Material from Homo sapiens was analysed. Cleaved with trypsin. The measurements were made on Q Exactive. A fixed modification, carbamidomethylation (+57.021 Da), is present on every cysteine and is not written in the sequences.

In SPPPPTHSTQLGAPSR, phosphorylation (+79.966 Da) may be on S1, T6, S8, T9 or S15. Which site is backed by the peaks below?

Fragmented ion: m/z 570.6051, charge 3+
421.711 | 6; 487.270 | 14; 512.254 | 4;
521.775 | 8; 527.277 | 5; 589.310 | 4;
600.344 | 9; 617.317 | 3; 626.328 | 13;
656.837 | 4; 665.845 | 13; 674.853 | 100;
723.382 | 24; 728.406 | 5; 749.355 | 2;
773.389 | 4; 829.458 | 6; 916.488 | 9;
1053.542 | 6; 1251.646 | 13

Site assignment: S1 (S(+79.97)PPPPTHSTQLGAPSR). With the modification on S1 there is a fit to y13^2 at 674.853, y14^2 at 723.382 and y12 at 1251.646; with it on T6 there is not. Evidence: y13^2 at 674.853, y14^2 at 723.382 and y12 at 1251.646. Fits S1. Does not fit S8. Putting the modification on S1 matches y13^2 at 674.853, y14^2 at 723.382 and y12 at 1251.646; putting it on T9 does not.

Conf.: near certain
Annotation:
487.270,y5
600.344,y6
728.406,y7
829.458,y8
916.488,y9
1053.542,y10
527.277,y10^2
1251.646,y12
626.328,y12^2
674.853,y13^2
723.382,y14^2
617.317,y12-H2O^2
665.845,y13-H2O^2